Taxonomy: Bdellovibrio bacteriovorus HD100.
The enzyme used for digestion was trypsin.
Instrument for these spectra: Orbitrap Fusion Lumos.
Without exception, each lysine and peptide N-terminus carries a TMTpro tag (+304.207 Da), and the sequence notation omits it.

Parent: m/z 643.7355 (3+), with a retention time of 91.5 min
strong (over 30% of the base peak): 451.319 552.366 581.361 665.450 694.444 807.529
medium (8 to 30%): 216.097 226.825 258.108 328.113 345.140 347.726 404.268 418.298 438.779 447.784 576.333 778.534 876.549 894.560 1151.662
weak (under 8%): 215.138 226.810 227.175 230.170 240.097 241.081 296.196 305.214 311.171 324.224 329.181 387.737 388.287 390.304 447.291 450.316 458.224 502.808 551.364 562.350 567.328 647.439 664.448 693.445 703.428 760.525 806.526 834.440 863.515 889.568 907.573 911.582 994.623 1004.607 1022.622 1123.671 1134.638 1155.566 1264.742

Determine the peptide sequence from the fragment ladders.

With a charge of 3+, the precursor at m/z 643.7355 amounts to 1928.185 Da as a neutral molecule.

y ladder (C-terminus first), start = water + proton (19.018):
y1 451.319: +432.301 = K(+304.21)
y2 552.366: +101.047 = T
y3 665.450: +113.084 = L/I
y4 778.534: +113.084 = L/I
y5 907.573: +129.039 = E
From: last y ion; to: whole peptide (MH+); difference: 1021.62 = an open gap

The b series goes from the N-terminus, and its starting value is a proton (1.007):
b1 418.298: +417.291 = L/I with the terminal +304.21
b2 581.361: +163.063 = Y
b3 694.444: +113.083 = L/I
b4 807.529: +113.085 = L/I
b5 894.560: +87.031 = S
b6 1022.622: +128.062 = Q
b7 1151.662: +129.040 = E
b8 1264.742: +113.080 = L/I
Final b -> MH+ less water: 646.44 = an open gap

The matched peptide is LYLLSQELLTK, calculated mass 1928.184 Da. Note that the steps do not separate L from I.

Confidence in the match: 99%
Fragment ions:
internal LT 215.138
internal SQ 216.097
internal LL 227.175
internal QE-H2O 240.097
internal QE 258.108
cleaved tag 305.214
internal LSQ-H2O 311.171
y3-H2O++ 324.224
internal LSQ 329.181
internal SQE 345.140
a1 390.304
b1 418.298
y1 451.319
internal LSQE 458.224
y2 552.366
b2 581.361
y3-H2O 647.439
y3 665.450
b3 694.444
y4-H2O 760.525
y4 778.534
b4 807.529
b5-H2O 876.549
y5-H2O 889.568
b5 894.560
y5 907.573
a6 994.623
b6-H2O 1004.607
b6 1022.622
a7 1123.671
b7-NH3 1134.638
b7 1151.662
b8 1264.742